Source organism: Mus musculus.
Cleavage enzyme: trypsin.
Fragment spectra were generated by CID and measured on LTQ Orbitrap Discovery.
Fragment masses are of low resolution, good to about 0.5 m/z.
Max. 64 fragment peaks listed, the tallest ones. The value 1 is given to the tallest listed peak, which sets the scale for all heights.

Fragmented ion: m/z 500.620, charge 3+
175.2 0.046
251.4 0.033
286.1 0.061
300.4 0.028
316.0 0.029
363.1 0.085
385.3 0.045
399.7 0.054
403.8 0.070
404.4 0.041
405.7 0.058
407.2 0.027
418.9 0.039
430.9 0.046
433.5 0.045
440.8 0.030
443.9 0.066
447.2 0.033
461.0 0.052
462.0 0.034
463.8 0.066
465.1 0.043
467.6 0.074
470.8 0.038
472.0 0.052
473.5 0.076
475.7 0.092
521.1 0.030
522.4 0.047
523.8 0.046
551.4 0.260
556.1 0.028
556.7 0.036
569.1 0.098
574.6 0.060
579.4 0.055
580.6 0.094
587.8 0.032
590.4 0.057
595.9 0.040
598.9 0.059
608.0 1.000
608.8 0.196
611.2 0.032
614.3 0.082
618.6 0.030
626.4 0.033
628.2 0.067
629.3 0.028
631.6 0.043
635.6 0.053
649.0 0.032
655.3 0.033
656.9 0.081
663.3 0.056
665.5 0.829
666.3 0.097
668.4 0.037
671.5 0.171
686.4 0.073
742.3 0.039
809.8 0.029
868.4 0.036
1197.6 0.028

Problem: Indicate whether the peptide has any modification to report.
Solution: Yes; carbamidomethylation on the N-terminus.

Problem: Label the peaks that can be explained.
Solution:
  608.0 y10^2
  665.5 y11^2
  551.4 y9^2
  475.7 y4
  614.3 a5
  463.8 b7^2
  574.6 y5
  175.2 y1
  404.4 y3
  1197.6 b10

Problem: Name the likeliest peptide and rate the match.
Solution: (+57.02)-IDLENRQVATKR (high)

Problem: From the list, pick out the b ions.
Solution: b7 and b10.